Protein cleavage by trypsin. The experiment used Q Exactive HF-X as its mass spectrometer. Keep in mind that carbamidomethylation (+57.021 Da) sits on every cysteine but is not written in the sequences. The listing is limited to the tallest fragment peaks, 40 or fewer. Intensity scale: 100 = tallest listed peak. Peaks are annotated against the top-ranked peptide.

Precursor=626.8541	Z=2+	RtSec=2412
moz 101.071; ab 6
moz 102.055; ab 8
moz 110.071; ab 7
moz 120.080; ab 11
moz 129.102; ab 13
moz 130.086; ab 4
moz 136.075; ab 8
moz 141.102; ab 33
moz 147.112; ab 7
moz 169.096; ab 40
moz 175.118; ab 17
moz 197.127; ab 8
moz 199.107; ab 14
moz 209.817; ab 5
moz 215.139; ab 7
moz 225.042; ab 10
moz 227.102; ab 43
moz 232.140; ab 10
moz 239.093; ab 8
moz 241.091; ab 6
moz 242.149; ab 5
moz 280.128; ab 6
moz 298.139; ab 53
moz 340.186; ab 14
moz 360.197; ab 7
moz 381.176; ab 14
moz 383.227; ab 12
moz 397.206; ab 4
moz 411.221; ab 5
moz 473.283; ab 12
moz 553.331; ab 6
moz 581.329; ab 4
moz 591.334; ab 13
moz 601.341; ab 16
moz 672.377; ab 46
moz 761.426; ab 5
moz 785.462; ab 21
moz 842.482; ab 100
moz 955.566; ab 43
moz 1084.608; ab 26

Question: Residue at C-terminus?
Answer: Arginine (R)

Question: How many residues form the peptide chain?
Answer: Peptide length = 12 residues.

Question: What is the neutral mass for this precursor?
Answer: Take the m/z, subtract 1.00728, multiply what remains by 2, and you get 1251.694 Da.

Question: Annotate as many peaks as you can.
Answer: 175.118 [y1], 232.140 [y2], 360.197 [y3], 473.283 [y4], 601.341 [y5], 672.377 [y6], 785.462 [y7], 842.482 [y8], 955.566 [y9], 1084.608 [y10], 591.334 [y11++], 169.096 [b2], 298.139 [b3], 411.221 [b4], 581.329 [b6], 280.128 [b3-H2O], 141.102 [a2], 383.227 [a4], 553.331 [a6], 199.107 [int(PE-CO)], 227.102 [int(PE)], 242.149 [int(QL)], 340.186 [int(PEI)], 397.206 [int(PEIG)], 101.071 [Q immonium], 102.055 [E immonium]

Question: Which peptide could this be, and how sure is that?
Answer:
1. APEIGLAQLQGR (confidence 99%)